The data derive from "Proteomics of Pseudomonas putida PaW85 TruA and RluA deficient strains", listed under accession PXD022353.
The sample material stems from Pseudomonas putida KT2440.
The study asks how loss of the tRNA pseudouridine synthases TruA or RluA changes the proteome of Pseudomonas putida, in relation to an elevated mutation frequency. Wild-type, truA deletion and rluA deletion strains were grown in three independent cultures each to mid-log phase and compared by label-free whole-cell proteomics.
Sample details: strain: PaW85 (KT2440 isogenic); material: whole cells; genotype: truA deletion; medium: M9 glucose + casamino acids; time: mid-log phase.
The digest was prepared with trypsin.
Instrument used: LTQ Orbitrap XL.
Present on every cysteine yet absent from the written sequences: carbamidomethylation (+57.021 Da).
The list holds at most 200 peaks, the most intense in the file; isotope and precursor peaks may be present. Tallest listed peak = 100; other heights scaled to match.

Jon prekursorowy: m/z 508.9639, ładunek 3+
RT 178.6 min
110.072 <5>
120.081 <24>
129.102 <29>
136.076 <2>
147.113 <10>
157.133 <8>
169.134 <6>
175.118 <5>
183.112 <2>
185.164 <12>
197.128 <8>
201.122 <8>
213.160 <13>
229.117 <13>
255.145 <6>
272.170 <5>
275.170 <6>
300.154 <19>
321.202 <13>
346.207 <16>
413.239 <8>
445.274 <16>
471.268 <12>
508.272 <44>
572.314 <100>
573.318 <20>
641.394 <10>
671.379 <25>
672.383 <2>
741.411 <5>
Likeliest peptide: LDAIITNLVTAQPR
Reliability: high
Not ruled out: LDAILTNLVTAQPR - very low
Leucine and isoleucine cannot be told apart here.
Molecular formula: C67H117N19O21 | Explained intensity: 56% | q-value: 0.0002 | Protein match: Amino acid ABC transporter, periplasmic amino acid-binding protein (PP_0657, Q88Q41) | Location: 201-214 | Neutral mass: 1523.870 Da
Labelled peaks for the first candidate: 175.118 is y1, 272.170 is y2, 471.268 is y4, 572.314 is y5, 671.379 is y6, 229.117 is b2, 300.154 is b3, 413.239 is b4, 741.411 is b7, 255.145 is y2-17, 201.122 is a2, 185.164 is LV-28 internal, 213.160 is LV internal, 573.318 is y5 isotope, 672.383 is y6 isotope